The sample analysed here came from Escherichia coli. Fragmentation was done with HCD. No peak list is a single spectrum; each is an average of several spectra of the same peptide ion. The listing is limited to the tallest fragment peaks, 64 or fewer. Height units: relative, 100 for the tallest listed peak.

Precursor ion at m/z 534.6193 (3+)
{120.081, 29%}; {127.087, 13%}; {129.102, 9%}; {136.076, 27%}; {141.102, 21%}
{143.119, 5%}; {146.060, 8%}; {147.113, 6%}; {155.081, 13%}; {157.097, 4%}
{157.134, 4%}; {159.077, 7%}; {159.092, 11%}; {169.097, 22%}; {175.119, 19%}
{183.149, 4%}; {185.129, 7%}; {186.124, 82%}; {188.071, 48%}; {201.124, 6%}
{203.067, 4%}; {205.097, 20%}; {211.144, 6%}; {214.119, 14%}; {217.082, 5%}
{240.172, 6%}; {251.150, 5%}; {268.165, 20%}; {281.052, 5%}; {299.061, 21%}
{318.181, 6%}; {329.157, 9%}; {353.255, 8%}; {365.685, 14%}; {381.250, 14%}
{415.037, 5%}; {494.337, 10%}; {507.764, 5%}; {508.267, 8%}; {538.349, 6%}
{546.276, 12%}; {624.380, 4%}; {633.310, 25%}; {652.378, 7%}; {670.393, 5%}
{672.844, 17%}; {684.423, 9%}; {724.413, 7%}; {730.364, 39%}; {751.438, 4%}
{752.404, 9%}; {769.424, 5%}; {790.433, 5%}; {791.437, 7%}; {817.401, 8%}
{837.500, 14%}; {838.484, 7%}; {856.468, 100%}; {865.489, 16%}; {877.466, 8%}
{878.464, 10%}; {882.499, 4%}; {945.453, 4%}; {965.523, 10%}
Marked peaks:
ion	m/z
y1 +R	175.119
y4 +GQW	546.276
y5 +S	633.310
y6 +P	730.364
y6++	365.685
y7 +S	817.401
y9 +GA	945.453
b2 +PG	155.081
b3 +I	268.165
b4 +I	381.250
b5 +L	494.337
a2	127.087
a3	240.172
a4	353.255
immonium Y	136.076
immonium W	159.092
Call: PGIILYGASPSGQWR (very strong, 99%)
Modified residues: none
Theoretical neutral mass: 1600.8362 Da
Backbone bonds with an ion: 10 of 14
Source protein: Alanine racemase, catabolic (dadX, P29012)
Protein's organism: Escherichia coli